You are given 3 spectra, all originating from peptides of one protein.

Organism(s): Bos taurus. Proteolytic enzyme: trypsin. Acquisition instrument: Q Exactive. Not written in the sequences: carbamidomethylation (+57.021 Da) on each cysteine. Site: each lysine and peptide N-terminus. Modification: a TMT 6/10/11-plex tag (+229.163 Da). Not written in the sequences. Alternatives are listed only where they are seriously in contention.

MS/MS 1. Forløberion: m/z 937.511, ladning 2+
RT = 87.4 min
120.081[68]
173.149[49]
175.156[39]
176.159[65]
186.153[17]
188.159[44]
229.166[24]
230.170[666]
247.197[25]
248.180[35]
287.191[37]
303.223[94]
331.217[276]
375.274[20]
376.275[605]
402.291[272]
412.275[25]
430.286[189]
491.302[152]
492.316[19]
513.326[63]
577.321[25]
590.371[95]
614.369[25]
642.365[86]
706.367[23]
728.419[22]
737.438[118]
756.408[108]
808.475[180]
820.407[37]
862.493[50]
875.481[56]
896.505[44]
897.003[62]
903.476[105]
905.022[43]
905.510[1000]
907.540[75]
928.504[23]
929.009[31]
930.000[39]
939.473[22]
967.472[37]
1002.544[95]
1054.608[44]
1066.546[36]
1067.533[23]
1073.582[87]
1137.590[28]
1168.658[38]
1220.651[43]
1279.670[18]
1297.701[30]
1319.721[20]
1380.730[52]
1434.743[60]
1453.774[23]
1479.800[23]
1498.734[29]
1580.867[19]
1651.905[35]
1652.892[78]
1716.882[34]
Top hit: TVM[+15.9949]ENFVAFVDK
Conf.: 0.99
Not ruled out: none
Fragment annotation:
immonium F 120.08
tag ion 230.17
a1 303.22
b1 331.22
y1 376.28
a2 402.29
b2-H2O 412.28
b2 430.29
y2 491.30
b3-CH4SO 513.33
b3 577.32
y3 590.37
b4-CH4SO 642.37
b4 706.37
y4 737.44
b5-CH4SO 756.41
y5 808.48
b5 820.41
b6-CH4SO 903.48
prec-CH4SO++ 905.51
y6 907.54
prec-H2O++ 928.50
prec-H2O++ isotope 929.01
a6 939.47
b6 967.47
b7-CH4SO 1002.54
y7 1054.61
b7 1066.55
b8-CH4SO 1073.58
b8 1137.59
y8 1168.66
b9-CH4SO 1220.65
y9 1297.70
b10-CH4SO 1319.72
y10-CH4SO 1380.73
b11-CH4SO 1434.74
y11-CH4SO 1479.80
b11 1498.73

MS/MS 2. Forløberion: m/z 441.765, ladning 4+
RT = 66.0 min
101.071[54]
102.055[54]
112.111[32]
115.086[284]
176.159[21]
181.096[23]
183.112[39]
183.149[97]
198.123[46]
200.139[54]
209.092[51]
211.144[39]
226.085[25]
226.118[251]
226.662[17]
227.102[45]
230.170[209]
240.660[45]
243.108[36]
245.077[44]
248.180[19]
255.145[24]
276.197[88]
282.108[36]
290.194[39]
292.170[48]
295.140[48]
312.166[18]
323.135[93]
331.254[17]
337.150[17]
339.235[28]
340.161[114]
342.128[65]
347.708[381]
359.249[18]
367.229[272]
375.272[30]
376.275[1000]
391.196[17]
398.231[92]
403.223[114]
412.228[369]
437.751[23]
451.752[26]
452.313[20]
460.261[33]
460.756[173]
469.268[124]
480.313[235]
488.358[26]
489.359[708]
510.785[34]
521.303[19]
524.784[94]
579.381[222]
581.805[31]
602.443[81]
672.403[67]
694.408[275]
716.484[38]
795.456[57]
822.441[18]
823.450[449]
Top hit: HLVDEPQNLIK
Conf.: 0.99
Not ruled out: none
Fragment annotation:
immonium Q 101.07
immonium E 102.06
int(PQ-CO) 198.12
int(EP-H2O) 209.09
int(PQ) 226.12
int(EP) 227.10
tag ion 230.17
b2++ 240.66
int(QN) 243.11
int(DE) 245.08
b3++ 290.19
a1 339.24
int(PQN) 340.16
int(DEP) 342.13
b4++ 347.71
y1-NH3 359.25
b1 367.23
y1 376.28
b5-H2O++ 403.22
b5++ 412.23
b6-H2O++ 451.75
a2 452.31
b6++ 460.76
b2 480.31
y2 489.36
b7++ 524.78
b3 579.38
b8++ 581.81
y3 602.44
b4 694.41
y4 716.48
a5 795.46
b5 823.45

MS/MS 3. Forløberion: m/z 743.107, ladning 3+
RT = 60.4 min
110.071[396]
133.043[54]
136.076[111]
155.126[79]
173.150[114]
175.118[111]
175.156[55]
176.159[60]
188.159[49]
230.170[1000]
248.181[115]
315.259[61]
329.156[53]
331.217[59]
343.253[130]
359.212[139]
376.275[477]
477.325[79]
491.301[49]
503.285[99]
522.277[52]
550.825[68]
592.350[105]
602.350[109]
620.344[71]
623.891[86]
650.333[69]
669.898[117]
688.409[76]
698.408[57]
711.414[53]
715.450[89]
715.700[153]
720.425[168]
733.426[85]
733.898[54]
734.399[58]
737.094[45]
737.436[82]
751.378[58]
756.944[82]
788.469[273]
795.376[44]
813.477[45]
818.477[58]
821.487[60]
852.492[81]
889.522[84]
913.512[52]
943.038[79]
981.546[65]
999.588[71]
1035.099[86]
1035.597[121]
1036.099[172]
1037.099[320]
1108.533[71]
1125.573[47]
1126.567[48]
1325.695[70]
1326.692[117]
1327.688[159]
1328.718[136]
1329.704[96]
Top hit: LCVLHEKTPVSEK
Conf.: 0.99
Not ruled out: none
Fragment annotation:
immonium H 110.07
immonium C(cam) 133.04
tag ion 230.17
a1 315.26
b1 343.25
y1 376.28
b2 503.29
y3 592.35
b3 602.35
y7++ 623.89
b7++ 669.90
y8++ 688.41
b8-H2O++ 711.41
b4 715.45
b8++ 720.43
prec-H2O+++ 737.09
prec-NH3+++ 737.44
y9++ 756.94
y5 788.47
y10++ 813.48
b10++ 818.48
b5 852.49
y6 889.52
y12++ 943.04
b6 981.55
Another precursor seems to contribute: EYQTIEDK (2+), giving y2 491.30, b2 522.28, y3 620.34, b3 650.33, y4 733.43, b4 751.38, b7 1108.53

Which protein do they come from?
Albumin (ALB, P02769).

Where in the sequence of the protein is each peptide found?
HLVDEPQNLIK (402-412), LCVLHEKTPVSEK (483-495), TVMENFVAFVDK (569-580).

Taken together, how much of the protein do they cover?
They account for 36 of the protein's 607 residues (6%).